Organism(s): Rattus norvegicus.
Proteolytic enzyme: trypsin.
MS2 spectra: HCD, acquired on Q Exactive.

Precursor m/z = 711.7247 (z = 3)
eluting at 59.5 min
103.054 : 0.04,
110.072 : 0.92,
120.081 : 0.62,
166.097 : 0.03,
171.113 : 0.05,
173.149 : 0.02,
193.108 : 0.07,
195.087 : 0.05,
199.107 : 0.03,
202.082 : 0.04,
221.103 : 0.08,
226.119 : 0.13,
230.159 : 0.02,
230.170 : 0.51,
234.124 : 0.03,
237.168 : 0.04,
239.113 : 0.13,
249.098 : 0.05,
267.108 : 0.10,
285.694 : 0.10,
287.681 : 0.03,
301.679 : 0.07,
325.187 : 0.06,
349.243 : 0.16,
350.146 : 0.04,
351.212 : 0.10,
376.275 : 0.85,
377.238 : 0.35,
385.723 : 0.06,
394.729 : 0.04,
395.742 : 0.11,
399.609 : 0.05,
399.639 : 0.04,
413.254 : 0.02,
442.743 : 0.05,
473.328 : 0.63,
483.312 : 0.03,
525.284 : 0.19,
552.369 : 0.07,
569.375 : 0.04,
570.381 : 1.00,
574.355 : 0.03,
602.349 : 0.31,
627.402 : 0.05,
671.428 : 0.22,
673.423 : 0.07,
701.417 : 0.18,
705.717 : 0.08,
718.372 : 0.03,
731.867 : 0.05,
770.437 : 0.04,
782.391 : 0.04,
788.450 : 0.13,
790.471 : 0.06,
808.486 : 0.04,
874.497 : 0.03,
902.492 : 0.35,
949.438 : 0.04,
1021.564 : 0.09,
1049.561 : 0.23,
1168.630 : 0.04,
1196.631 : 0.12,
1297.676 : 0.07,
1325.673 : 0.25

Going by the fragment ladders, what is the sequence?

Precursor: m/z 711.7247; charge: 3+; neutral mass: 2132.152 Da.

From a start of water plus a proton (19.018), the y ions read from the C-terminal end:
y1 376.275: +357.257 = K(+229.16)
y2 473.328: +97.053 = P
y3 570.381: +97.053 = P
y4 671.428: +101.047 = T
y5 808.486: +137.058 = H
From the last y ion up to MH+: 1324.67 = an unresolved gap

Reading from the N-terminal end, the b series starts at a proton (1.007):
b1 377.238: +376.231 = F with the terminal +229.16
b3 602.349: +225.111 = possibly P + Q
b4 701.417: +99.068 = V
b5 788.450: +87.033 = S
b6 902.492: +114.042 = N
b7 1049.561: +147.069 = F
b8 1196.631: +147.070 = F
b9 1325.673: +129.042 = E

From these steps alone: [TMT6plex]-F[225.111 Da]VSNFFEHTPPK[TMT6plex].

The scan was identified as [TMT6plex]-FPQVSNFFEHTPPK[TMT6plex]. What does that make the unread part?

The gap of 225.111 is PQ, calculated 225.111.
Peptide mass: 2132.146 Da (calculated).

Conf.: 0.99
Peak identities: {"376.28": "y(1)", "473.33": "y(2)", "237.17": "y(2)++", "570.38": "y(3)", "285.69": "y(3)++", "671.43": "y(4)", "808.49": "y(5)", "377.24": "b(1)", "602.35": "b(3)", "701.42": "b(4)", "788.45": "b(5)", "902.49": "b(6)", "1049.56": "b(7)", "1196.63": "b(8)", "1325.67": "b(9)", "731.87": "b(10)++", "782.39": "b(11)++", "552.37": "y(3)-H2O", "790.47": "y(5)-H2O", "395.74": "y(5)-H2O++", "770.44": "b(5)-H2O", "349.24": "a(1)", "574.36": "a(3)", "673.42": "a(4)", "874.50": "a(6)", "1021.56": "a(7)", "1168.63": "a(8)", "1297.68": "a(9)", "705.72": "prec-H2O+++", "171.11": "internal TP-CO", "199.11": "internal TP", "202.08": "internal SN", "221.10": "internal HT-H2O", "226.12": "internal PQ", "239.11": "internal HT", "249.10": "internal EH-H2O", "267.11": "internal EH", "325.19": "internal PQV", "110.07": "immonium H", "120.08": "immonium F", "230.17": "intact tag"}